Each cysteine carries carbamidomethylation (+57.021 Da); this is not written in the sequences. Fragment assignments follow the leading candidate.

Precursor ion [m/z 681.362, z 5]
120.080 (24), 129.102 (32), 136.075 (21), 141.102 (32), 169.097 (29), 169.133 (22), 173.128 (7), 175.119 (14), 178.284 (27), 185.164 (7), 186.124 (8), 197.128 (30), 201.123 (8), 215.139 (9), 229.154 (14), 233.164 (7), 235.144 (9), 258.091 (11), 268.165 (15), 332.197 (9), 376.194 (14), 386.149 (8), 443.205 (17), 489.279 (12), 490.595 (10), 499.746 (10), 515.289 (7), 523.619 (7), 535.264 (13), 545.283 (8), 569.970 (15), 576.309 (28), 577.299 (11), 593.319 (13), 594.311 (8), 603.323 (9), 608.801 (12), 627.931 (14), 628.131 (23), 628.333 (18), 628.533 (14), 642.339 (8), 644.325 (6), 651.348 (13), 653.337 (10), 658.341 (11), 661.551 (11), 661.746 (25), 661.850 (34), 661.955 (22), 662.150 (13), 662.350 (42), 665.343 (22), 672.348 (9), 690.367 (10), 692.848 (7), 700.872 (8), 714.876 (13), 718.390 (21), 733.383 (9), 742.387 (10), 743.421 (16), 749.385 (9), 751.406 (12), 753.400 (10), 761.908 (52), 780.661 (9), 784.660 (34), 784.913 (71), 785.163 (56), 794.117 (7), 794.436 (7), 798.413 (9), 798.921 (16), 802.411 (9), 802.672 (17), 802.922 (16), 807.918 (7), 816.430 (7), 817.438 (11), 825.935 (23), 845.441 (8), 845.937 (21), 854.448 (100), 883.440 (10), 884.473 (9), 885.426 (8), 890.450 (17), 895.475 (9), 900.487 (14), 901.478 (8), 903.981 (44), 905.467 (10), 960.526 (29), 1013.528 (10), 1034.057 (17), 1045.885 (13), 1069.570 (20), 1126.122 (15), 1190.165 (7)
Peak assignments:
ion	m/z
imm(F)	120.080
imm(Y)	136.075
int(PA-CO)	141.102
int(PA)	169.097
a2+	169.133
int(SI-CO)	173.128
y1+	175.119
b2+	197.128
int(SI)	201.123
int(PC)	258.091
b3+	268.165
int(LAF)	332.197
y3+	376.194
int(PCQ)	386.149
y4+	489.279
y15+++	569.970
y5+	576.309
y10++	593.319
y27^5	627.931
y27^5 isotope	628.131
y27^5 2nd isotope	628.333
y27^5 3rd isotope	628.533
y11-NH3++	653.337
y29^5	661.551
y29^5 isotope	661.746
y11++	661.850
y11++ isotope	662.350
y12++	718.390
y13-NH3++	753.400
y13++	761.908
b14++	798.921
y14++	825.935
y15-H2O++	845.441
y15-NH3++	845.937
y15++	854.448
y16-NH3++	895.475
y8+	900.487
y16++	903.981
b24+++	905.467
y17++	960.526
y26+++	1013.528
y18++	1034.057
y27+++	1045.885
y19++	1069.570
y20++	1126.122
y21++	1190.165
Proposed sequence: VPAPCQYAHKLAFLVGQSIHREPNLSLSNR
Estimated probability: 99%
Molecular formula: C151H240N46O42S; Calculated monoisotopic mass: 3401.7779 Da; Intensity explained: 56%; Bonds covered: 22 of 29; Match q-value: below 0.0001; Protein match: Piwi-like protein 1 (Piwil1, Q9JMB7); Location: 829-858; Species: Mus musculus; Neutral mass: 3401.774 Da; Residues whose order the peaks leave open: C5-H9, R21-E22, P23-N24, S28-N29

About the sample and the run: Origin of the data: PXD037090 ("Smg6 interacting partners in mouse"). Species: Mus musculus. The sample: material: chromatoid body from testis; genotype: Smg6 germ-cell conditional knockout (Ngn3-Cre); extract: DDX4 immunoprecipitation (chromatoid body isolation). The digesting enzyme was trypsin. Acquired on LTQ Orbitrap Elite with HCD.